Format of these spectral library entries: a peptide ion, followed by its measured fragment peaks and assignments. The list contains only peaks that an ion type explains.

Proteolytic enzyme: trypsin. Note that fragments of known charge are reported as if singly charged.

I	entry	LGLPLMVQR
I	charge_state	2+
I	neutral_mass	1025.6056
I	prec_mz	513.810
         m/z        Abund   Annotation
======================================
     104.053           39        imm M
     143.118           39           a2
     171.113           80           b2
     175.119          202           y1
     303.178           33           y2
     342.185           29     int(PLM)
     402.246           61           y3
     533.288          301           y4
     646.371          172           y5
     743.423          999           y6
     913.526           93           y8
Estimated probability: 99%

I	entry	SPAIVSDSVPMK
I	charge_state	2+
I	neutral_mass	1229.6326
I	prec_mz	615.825
         m/z        Abund   Annotation
======================================
     129.102          717       y1-H2O
     130.086          262       y1-NH3
     147.113          590           y1
     157.097          306           a2
     185.092          410           b2
     256.129          947           b3
     282.180          306     int(PAI)
     375.206          999           y3
     763.369          466           y7
     862.430          538           y8
     975.514          252           y9
Estimated probability: 99%